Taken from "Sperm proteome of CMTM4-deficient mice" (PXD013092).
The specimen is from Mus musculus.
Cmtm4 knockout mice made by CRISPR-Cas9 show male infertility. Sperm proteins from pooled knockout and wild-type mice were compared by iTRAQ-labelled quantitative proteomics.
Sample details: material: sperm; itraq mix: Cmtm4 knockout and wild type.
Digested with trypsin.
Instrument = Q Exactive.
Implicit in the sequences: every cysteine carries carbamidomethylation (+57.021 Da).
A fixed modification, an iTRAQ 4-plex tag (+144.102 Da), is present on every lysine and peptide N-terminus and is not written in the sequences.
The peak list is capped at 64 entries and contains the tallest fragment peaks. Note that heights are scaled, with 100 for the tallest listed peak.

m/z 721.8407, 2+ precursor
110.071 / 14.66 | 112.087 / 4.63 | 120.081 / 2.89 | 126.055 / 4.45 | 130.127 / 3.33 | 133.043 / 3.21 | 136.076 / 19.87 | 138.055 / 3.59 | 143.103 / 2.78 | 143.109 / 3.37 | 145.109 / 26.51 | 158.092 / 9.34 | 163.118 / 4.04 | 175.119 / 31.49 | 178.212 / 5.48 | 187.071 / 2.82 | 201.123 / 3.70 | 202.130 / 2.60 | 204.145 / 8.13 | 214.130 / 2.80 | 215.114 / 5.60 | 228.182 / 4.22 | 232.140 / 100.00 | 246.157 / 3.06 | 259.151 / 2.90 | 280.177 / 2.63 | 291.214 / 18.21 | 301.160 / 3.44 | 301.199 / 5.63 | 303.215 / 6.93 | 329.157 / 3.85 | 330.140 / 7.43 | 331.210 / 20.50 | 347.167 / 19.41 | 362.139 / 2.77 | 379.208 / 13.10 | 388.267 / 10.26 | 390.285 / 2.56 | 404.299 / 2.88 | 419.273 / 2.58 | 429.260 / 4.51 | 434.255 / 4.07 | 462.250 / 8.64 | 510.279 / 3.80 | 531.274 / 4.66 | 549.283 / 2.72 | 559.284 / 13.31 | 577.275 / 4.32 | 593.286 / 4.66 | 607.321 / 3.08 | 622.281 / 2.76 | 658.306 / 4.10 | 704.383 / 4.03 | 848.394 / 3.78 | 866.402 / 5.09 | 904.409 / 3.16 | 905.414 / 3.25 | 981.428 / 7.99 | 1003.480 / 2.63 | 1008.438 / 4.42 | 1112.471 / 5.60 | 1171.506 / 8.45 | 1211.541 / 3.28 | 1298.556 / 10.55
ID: SVMSSTEMVN[+0.9840]GR
How sure: 99%
Runners-up: none close
Mods: deamidation on N10
Calculated mass: 1441.6663 Da
Share of listed intensity explained: 58%
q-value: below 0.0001
Source protein: DnaJ homolog subfamily B member 8 (Dnajb8, Q9QYI7)
Residues: 177-188
Marked peaks:
110.071 / 14.66 <?> | 112.087 / 4.63 <immonium R-NH3> | 120.081 / 2.89 <?> | 126.055 / 4.45 <?> | 130.127 / 3.33 <?> | 133.043 / 3.21 <?> | 136.076 / 19.87 <?> | 138.055 / 3.59 <?> | 143.103 / 2.78 <?> | 143.109 / 3.37 <?> | 145.109 / 26.51 <intact tag> | 158.092 / 9.34 <y1-NH3> | 163.118 / 4.04 <?> | 175.119 / 31.49 <y1> | 178.212 / 5.48 <?> | 187.071 / 2.82 <?> | 201.123 / 3.70 <?> | 202.130 / 2.60 <?> | 204.145 / 8.13 <a1> | 214.130 / 2.80 <y2-H2O> | 215.114 / 5.60 <y2-NH3> | 228.182 / 4.22 <?> | 232.140 / 100.00 <b1> | 246.157 / 3.06 <?> | 259.151 / 2.90 <?> | 280.177 / 2.63 <?> | 291.214 / 18.21 <?> | 301.160 / 3.44 <?> | 301.199 / 5.63 <?> | 303.215 / 6.93 <a2> | 329.157 / 3.85 <y3-H2O> | 330.140 / 7.43 <y3-NH3> | 331.210 / 20.50 <b2> | 347.167 / 19.41 <y3> | 362.139 / 2.77 <TEM internal> | 379.208 / 13.10 <?> | 388.267 / 10.26 <?> | 390.285 / 2.56 <?> | 404.299 / 2.88 <?> | 419.273 / 2.58 <?> | 429.260 / 4.51 <?> | 434.255 / 4.07 <a3> | 462.250 / 8.64 <b3> | 510.279 / 3.80 <?> | 531.274 / 4.66 <b4-H2O> | 549.283 / 2.72 <b4> | 559.284 / 13.31 <?> | 577.275 / 4.32 <y5> | 593.286 / 4.66 <?> | 607.321 / 3.08 <?> | 622.281 / 2.76 <?> | 658.306 / 4.10 <?> | 704.383 / 4.03 <?> | 848.394 / 3.78 <b7-H2O> | 866.402 / 5.09 <b7> | 904.409 / 3.16 <?> | 905.414 / 3.25 <?> | 981.428 / 7.99 <y9> | 1003.480 / 2.63 <?> | 1008.438 / 4.42 <?> | 1112.471 / 5.60 <y10> | 1171.506 / 8.45 <?> | 1211.541 / 3.28 <b10> | 1298.556 / 10.55 <?>